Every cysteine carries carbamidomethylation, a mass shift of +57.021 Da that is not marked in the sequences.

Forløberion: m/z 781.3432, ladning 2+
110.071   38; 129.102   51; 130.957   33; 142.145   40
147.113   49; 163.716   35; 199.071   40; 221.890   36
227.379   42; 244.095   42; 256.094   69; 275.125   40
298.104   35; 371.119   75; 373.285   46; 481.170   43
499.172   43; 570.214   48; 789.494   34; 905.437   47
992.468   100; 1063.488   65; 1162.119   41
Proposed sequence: TN(-nh3)GDQASCENELLK - 0.75
Fragment assignments: y1-H2O = 129.10; y1 = 147.11; b2 = 199.07; b3 = 256.09; b4 = 371.12; y3 = 373.29; b5-H2O = 481.17; b5 = 499.17; b6 = 570.21; y7 = 905.44; y8 = 992.47; y9 = 1063.49

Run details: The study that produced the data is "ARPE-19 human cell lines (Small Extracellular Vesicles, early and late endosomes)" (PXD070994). This sample is of Homo sapiens origin. Experimental condition: strain: ARPE-19; material: late endosomes; genotype: wild type. Digest: trypsin. Analysis was carried out on Q Exactive HF.